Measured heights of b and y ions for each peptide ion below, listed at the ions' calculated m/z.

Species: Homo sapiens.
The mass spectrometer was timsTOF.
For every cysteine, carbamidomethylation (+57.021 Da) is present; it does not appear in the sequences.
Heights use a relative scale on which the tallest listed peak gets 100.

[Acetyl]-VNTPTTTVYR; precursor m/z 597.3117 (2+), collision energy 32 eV
  peak 538.298 I=100.00 (y4)
  peak 357.177 I=58.06 (b3)
  peak 837.446 I=55.91 (y7)
  peak 256.129 I=51.61 (b2)
  peak 454.230 I=46.78 (b4)
  peak 639.346 I=44.63 (y5)
  peak 856.441 I=39.79 (b8)
  peak 740.394 I=37.08 (y6)
  peak 938.494 I=33.33 (y8)
  peak 1052.537 I=33.33 (y9)
  peak 437.251 I=20.97 (y3)

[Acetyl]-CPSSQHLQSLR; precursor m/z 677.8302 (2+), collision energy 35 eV
  peak 616.378 I=100.00 (y5)
  peak 602.224 I=60.06 (b5)
  peak 753.437 I=49.15 (y6)
  peak 474.165 I=45.04 (b4)
  peak 288.203 I=30.03 (y2)
  peak 375.235 I=26.27 (y3)
  peak 739.283 I=15.01 (b6)
  peak 1067.458 I=12.29 (b9)

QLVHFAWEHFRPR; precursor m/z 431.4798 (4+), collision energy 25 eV
  peak 549.783 I=100.00 (y8++)
  peak 623.317 I=79.20 (y9++)
  peak 514.265 I=72.07 (y7++)
  peak 575.341 I=64.94 (y4)
  peak 421.225 I=62.99 (y6++)
  peak 691.847 I=61.67 (y10++)
  peak 506.256 I=47.41 (b8++)
  peak 428.273 I=33.11 (y3)

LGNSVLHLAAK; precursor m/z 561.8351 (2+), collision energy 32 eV
  peak 652.414 I=100.00 (y6)
  peak 751.482 I=67.33 (y7)
  peak 372.188 I=53.22 (b4)
  peak 952.557 I=47.17 (y9)
  peak 1009.579 I=45.56 (y10)
  peak 539.330 I=43.14 (y5)
  peak 289.187 I=41.53 (y3)
  peak 218.150 I=34.67 (y2)
  peak 285.156 I=33.86 (b3)
  peak 402.271 I=33.86 (y4)
  peak 834.483 I=33.47 (b8)
  peak 471.256 I=30.64 (b5)
  peak 721.399 I=29.44 (b7)
  peak 838.515 I=21.78 (y8)
  peak 976.557 I=18.54 (b10)
  peak 905.520 I=13.71 (b9)

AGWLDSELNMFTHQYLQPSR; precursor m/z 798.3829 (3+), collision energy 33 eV
  peak 543.256 I=100.00 (b5)
  peak 638.825 I=51.61 (y10++)
  peak 315.145 I=46.09 (b3)
  peak 817.909 I=39.28 (y13++)
  peak 514.767 I=33.76 (y8++)
  peak 983.460 I=33.11 (y16++)
  peak 872.415 I=30.83 (b8)
  peak 761.367 I=30.52 (y12++)
  peak 1017.973 I=29.86 (b17++)
  peak 359.204 I=27.93 (y3)
  peak 751.840 I=27.59 (b13++)
  peak 1161.552 I=26.61 (y19++)
  peak 763.410 I=23.05 (y6)
  peak 897.401 I=23.05 (b15++)
  peak 1365.614 I=23.05 (b12)
  peak 428.229 I=21.75 (b4)
  peak 882.430 I=21.75 (y14++)
  peak 925.946 I=19.48 (y15++)
  peak 600.346 I=17.21 (y5)
  peak 1040.002 I=16.24 (y17++)
  peak 565.291 I=15.59 (y9++)
  peak 487.262 I=15.26 (y4)
  peak 1117.498 I=11.69 (b10)
  peak 630.288 I=9.42 (b6)
  peak 759.331 I=7.79 (b7)

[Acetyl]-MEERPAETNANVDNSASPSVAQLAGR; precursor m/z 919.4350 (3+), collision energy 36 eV
  peak 449.759 I=100.00 (y9++)
  peak 985.543 I=55.32 (y10)
  peak 898.510 I=52.69 (y9)
  peak 615.357 I=46.19 (y6)
  peak 493.275 I=34.59 (y10++)
  peak 807.347 I=31.18 (b14++)
  peak 886.381 I=30.42 (b16++)
  peak 416.262 I=29.27 (y4)
  peak 714.426 I=25.10 (y7)
  peak 850.863 I=24.33 (b15++)
  peak 1000.985 I=23.39 (y20++)
  peak 550.737 I=23.00 (b9++)
  peak 232.140 I=22.06 (y2)
  peak 685.297 I=21.86 (b5)
  peak 528.793 I=19.78 (y11++)
  peak 586.256 I=19.78 (b10++)
  peak 936.464 I=19.78 (y19++)
  peak 1227.564 I=19.40 (b23++)
  peak 1056.580 I=19.20 (y11)
  peak 793.400 I=19.01 (y16++)
  peak 1384.616 I=19.01 (b12)
  peak 986.425 I=18.44 (b8)
  peak 588.245 I=17.49 (b4)
  peak 756.334 I=17.49 (b6)
  peak 692.812 I=17.11 (b12++)
  peak 929.897 I=17.11 (b17++)
  peak 736.379 I=15.97 (y15++)
  peak 629.331 I=15.78 (y13++)
  peak 686.844 I=15.41 (y14++)
  peak 572.309 I=15.21 (y12++)
  peak 1171.022 I=14.45 (b22++)
  peak 544.320 I=13.88 (y5)
  peak 1071.474 I=13.88 (b20++)
  peak 1106.992 I=13.50 (b21++)
  peak 1171.505 I=13.12 (b10)
  peak 1163.081 I=12.93 (y23++)
  peak 801.458 I=12.55 (y8)
  peak 1085.030 I=12.36 (y22++)
  peak 443.192 I=11.98 (b7++)
  peak 1372.682 I=11.98 (y14)
  peak 1613.686 I=11.79 (b14)
  peak 432.144 I=11.41 (b3)
  peak 643.278 I=11.03 (b11++)
  peak 1100.468 I=9.70 (b9)
  peak 1257.655 I=9.50 (y13)
  peak 303.178 I=8.94 (y3)
  peak 1285.548 I=8.94 (b11)
  peak 885.377 I=8.75 (b7)
  peak 1499.643 I=7.42 (b13)
  peak 1143.612 I=7.23 (y12)
  peak 750.325 I=7.03 (b13++)
  peak 1471.750 I=5.51 (y15)